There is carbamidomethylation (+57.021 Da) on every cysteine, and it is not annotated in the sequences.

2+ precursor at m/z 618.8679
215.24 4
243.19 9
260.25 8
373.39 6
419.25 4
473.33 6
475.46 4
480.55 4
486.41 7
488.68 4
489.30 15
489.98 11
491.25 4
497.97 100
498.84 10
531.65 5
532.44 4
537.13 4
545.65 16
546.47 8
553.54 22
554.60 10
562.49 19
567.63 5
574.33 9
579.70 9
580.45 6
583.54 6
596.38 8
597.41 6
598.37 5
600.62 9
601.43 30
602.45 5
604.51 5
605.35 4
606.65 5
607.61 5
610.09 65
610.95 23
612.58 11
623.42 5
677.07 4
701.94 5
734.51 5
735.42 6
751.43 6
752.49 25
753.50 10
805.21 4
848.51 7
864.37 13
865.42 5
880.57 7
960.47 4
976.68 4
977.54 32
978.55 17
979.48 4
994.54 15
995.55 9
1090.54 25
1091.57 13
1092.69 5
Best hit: IENKEHLILK
Confidence in the match: very strong, 99%
Modified residues: none | Chemical formula: C56H97N15O16 | Calculated monoisotopic mass: 1235.7238 Da | Share of listed intensity explained: 61% | Cleavages seen: 9 of 9 | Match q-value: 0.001 | Protein: Co-chaperonin GroES (groES, O51683) | Position in protein: 71-80 | Species: Borreliella burgdorferi | Precursor neutral mass: 1235.721 Da | Residues the ladder does not order: none
Fragment matches: 215.24 a2, 243.19 b2, 260.25 y2, 373.39 y3, 486.41 y4, 497.97 y8 2+, 553.54 y9-H2O 2+, 562.49 y9 2+, 596.38 b5-H2O, 610.09 prec-H2O 2+, 623.42 y5, 735.42 y6-NH3, 751.43 b6, 752.49 y6, 753.50 y6 iso1, 864.37 b7, 865.42 b7 iso1, 880.57 y7, 960.47 b8-NH3, 976.68 y8-H2O, 977.54 b8, 978.55 b8 iso1, 994.54 y8, 995.55 y8 iso1, 1090.54 b9, 1091.57 b9 iso1

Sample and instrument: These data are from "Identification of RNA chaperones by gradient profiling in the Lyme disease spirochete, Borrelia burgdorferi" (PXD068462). Taxon: Borreliella burgdorferi. Sample details: run type: fraction series; strain: B31-5A4; material: cell lysate; medium: BSK-II medium; extract: glycerol gradient 10-40% fraction; fraction: fraction 1. The peptides come from proteins digested with trypsin. The spectra come from LTQ Orbitrap Velos, and fragmentation was by CID. MS2 resolution: low (0.5 m/z tolerance).